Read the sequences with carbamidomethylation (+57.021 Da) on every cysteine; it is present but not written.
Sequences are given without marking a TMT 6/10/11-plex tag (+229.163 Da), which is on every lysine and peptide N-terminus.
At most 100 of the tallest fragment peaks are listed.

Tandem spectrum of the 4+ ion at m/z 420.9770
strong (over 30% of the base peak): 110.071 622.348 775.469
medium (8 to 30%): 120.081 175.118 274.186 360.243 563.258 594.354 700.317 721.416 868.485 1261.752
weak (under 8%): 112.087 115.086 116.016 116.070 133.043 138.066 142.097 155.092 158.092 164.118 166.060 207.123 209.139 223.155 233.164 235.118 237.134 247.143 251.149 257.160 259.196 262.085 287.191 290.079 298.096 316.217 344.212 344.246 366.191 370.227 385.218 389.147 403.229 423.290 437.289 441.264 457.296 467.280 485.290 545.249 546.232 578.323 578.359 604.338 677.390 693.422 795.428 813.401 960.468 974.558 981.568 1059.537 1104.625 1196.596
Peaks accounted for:
  175.118 y1 +R
  274.186 y2 +V
  403.229 y3 +E
  563.258 y4 +C
  700.317 y5 +H
  813.401 y6 +I
  960.468 y7 +F
  1059.537 y8 +V
  1196.596 y9 +H
  287.191 b1 +G
  485.290 b3 +TP
  622.348 b4 +H
  721.416 b5 +V
  868.485 b6 +F
  981.568 b7 +I
  158.092 y1-NH3
  257.160 y2-NH3
  385.218 y3-H2O
  545.249 y4-H2O
  546.232 y4-NH3
  370.227 b2-H2O
  467.280 b3-H2O
  604.338 b4-H2O
  259.196 a1
  360.243 a2
  457.296 a3
  594.354 a4
  693.422 a5
  207.123 int. PH-CO
  209.139 int. HV-CO
  223.155 int. IH-CO
  235.118 int. PH
  237.134 int. HV
  247.143 int. VF
  251.149 int. IH
  262.085 int. CE-CO
  290.079 int. CE
  298.096 int. HC
  389.147 int. CEV
  110.071 H immonium
  112.087 R-NH3 immonium
  120.081 F immonium
  133.043 C(cam) immonium
Candidate: GTPHVFIHCEVR
Reliability: 0.99
Molecular formula: C72[13C]4H118N21[15N]O19S
Theoretical neutral mass: 1679.8769 Da
Error: +1.2 ppm
Bond coverage: 10 of 11
Species: Nematostella vectensis
Neutral mass: 1679.879 Da
Order not shown by the fragments: T2-P3

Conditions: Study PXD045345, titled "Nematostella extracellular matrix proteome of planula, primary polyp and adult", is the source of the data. Species: Nematostella vectensis. Conditions of this sample: material: decellularized mesoglea (extracellular matrix). Enzymatic digestion was performed using trypsin. Spectrometer: Q Exactive.